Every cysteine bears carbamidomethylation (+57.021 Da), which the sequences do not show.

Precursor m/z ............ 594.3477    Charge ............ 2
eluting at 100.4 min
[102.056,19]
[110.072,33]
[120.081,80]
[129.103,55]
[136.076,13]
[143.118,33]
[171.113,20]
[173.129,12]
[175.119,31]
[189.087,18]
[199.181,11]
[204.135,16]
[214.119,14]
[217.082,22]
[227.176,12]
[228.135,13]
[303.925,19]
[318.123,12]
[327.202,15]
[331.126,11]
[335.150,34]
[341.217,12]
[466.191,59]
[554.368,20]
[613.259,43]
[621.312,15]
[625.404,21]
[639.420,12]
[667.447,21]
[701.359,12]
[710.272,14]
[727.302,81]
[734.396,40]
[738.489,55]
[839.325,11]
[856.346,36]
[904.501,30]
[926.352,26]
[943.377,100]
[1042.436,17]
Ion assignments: 175.119 y1 +R, 621.312 y5, 734.396 y6 +L, 904.501 y8 +GI, 171.113 b2 +LG, 341.217 b4 +LG, 143.118 a2, 228.135 internal-GLG, 120.081 imm. F
Candidates, best first:
1) LGLGILNNAFR | near certain
Calculated monoisotopic mass: 1186.6822 Da; Mass error: -1.2 ppm; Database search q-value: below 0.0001; Organism: Mus musculus
Likely interfering peptide: VKNVLLAVSENFMCR (3+), giving 335.150 y2, 466.191 y3, 554.368 b5, 613.259 y4, 667.447 b6, 727.302 y5, 738.489 b7, 856.346 y6, 943.377 y7

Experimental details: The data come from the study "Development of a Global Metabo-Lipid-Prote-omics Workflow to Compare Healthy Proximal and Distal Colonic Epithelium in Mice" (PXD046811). The sample derives from Mus musculus. Recorded for this sample: genotype: wild type; health: healthy. The proteins underwent trypsin digestion. MS2 spectra: HCD, acquired on Q Exactive HF-X.